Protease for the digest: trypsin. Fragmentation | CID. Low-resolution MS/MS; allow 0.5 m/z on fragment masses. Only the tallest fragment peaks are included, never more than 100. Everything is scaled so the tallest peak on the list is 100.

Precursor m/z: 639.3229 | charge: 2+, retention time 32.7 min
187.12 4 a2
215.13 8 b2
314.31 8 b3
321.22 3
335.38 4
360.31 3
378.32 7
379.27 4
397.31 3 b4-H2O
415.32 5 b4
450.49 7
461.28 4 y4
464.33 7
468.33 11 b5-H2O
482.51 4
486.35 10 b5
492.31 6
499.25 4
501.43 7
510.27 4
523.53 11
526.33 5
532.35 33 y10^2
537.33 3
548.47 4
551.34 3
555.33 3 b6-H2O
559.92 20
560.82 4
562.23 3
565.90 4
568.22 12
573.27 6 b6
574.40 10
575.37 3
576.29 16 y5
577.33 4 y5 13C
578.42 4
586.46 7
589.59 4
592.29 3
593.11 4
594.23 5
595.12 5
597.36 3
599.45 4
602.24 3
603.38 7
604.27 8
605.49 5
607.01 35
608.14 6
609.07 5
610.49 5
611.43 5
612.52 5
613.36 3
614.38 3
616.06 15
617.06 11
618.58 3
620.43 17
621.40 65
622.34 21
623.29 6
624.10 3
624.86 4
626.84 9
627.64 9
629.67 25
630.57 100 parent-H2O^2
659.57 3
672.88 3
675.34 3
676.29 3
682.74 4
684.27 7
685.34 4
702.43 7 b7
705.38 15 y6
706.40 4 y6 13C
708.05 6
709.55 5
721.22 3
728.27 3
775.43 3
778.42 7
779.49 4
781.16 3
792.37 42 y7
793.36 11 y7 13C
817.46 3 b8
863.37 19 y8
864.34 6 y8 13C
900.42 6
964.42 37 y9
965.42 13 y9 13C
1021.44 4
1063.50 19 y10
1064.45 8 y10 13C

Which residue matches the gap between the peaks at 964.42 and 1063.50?
A gap of 99.08 fits valine (V), residue mass 99.07.

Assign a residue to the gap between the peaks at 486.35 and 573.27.
Here the gap is 86.92, a match for serine (S) with its residue mass of 87.03.

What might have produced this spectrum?
TLVTASEDNTAR
Confidence in the match: 0.99

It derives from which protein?
Angio-associated migratory cell protein (A0A8W8LBA4), residues 391 to 402 (other genes whose proteins hold it: 1).